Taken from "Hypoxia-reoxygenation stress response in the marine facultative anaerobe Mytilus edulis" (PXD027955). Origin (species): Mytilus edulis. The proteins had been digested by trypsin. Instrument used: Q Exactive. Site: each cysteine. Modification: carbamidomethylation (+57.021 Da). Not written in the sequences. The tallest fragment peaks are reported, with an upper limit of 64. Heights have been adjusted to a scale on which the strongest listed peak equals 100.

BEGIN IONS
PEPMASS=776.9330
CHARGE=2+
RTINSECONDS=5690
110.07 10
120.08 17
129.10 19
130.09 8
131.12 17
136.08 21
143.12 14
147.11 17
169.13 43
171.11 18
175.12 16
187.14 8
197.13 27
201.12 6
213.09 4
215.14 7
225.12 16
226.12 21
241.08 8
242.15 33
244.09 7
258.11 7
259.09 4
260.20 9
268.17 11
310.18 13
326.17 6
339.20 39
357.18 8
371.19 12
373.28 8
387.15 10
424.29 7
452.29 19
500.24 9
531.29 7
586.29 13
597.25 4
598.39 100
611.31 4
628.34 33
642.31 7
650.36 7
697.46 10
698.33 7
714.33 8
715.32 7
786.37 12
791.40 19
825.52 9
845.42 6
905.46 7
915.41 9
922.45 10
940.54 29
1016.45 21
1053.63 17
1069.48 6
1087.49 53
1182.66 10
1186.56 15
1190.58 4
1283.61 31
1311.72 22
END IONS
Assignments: 147.11 is y1 +K, 260.20 is y2 +I, 373.28 is y3 +L, 598.39 is y5 +PQ, 697.46 is y6 +V, 825.52 is y7 +Q, 940.54 is y8 +D, 1053.63 is y9 +I, 1182.66 is y10 +E, 1311.72 is y11 +E, 242.15 is b2 +LQ, 371.19 is b3 +E, 500.24 is b4 +E, 129.10 is y1-H2O, 130.09 is y1-NH3, 225.12 is b2-NH3, 339.20 is internal PQL, 357.18 is internal IDQ, 387.15 is internal QEE, 452.29 is internal PQLI
Top candidate: LQEEIDQVPQLIK (0.99)
Mods: none
Theoretical neutral mass: 1551.8508 Da
Precursor mass error: +0.4 ppm
Backbone bonds with an ion: 10 of 12
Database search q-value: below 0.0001
Taxon: Mytilus edulis
Measured neutral mass: 1551.851 Da
Order not shown by the fragments: L1-Q2, P9-Q10
Probably mixed in: KDLYANTVLSGGSTMYPGIADR (3+, m/z 777.05): 175.12 is y1, 531.29 is y5, 628.34 is y6, 791.40 is y7, 922.45 is y8